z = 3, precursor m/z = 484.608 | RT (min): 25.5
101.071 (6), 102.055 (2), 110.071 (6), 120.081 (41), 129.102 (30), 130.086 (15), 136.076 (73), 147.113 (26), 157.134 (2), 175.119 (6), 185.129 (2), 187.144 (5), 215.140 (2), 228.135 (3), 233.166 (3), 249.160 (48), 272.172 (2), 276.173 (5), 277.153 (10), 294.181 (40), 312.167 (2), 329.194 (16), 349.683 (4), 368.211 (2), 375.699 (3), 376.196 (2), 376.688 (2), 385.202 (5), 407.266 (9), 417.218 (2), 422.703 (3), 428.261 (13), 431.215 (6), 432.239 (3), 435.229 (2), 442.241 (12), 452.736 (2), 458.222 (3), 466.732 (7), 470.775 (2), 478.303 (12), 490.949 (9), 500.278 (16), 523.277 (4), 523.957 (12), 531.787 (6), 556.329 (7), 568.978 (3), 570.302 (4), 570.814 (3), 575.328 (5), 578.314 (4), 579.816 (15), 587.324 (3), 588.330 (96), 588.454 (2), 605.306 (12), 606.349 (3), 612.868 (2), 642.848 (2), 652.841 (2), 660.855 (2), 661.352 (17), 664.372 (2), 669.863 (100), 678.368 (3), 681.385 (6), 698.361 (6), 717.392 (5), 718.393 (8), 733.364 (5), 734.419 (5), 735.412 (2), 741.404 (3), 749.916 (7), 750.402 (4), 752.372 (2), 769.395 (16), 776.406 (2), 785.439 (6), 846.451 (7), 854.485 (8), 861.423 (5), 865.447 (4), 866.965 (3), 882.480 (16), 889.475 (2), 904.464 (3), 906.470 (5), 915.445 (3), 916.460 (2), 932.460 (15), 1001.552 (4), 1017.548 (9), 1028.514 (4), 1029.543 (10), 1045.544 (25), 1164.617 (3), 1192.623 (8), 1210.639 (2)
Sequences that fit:
- LYLRGDQQALFK [0.99]
Mods: none | Intensity explained: 65% | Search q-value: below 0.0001 | Source protein: Biopolymer transporter ExbD (Amuc_0547, B2UP15) | Order not fixed by the main ion series: G5-D6
Labelled peaks:
* 147.11 = y1
* 294.18 = y2
* 407.27 = y3
* 478.30 = y4
* 734.42 = y6
* 906.47 = y8
* 531.79 = y9++
* 588.33 = y10++
* 669.86 = y11++
* 277.15 = b2
* 718.39 = b6
* 846.45 = b7
* 1045.54 = b9
* 523.28 = b9++
* 579.82 = b10++
* 129.10 = y1-H2O
* 130.09 = y1-NH3
* 276.17 = y2-H2O
* 717.39 = y6-NH3
* 660.86 = y11-H2O++
* 661.35 = y11-NH3++
* 1028.51 = b9-NH3
* 570.81 = b10-H2O++
* 249.16 = a2
* 1017.55 = a9
* 157.13 = internal AL-CO
* 185.13 = internal AL
* 442.24 = internal LRGD
* 101.07 = imm(Q)
* 120.08 = imm(F)
* 136.08 = imm(Y)

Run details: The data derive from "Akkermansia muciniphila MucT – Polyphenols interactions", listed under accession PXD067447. The sample originates from Akkermansia muciniphila ATCC BAA-835. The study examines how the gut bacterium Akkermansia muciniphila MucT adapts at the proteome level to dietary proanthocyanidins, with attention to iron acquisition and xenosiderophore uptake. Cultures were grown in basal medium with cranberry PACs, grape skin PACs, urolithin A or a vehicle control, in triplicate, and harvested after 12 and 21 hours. Recorded for this sample: strain: MucT (ATCC BAA-835); material: cells; medium: basal medium; treatment: vehicle control; time: 21 h. Proteins were cut into peptides with trypsin. The instrument in this experiment was Orbitrap Exploris 480; ions were fragmented by HCD.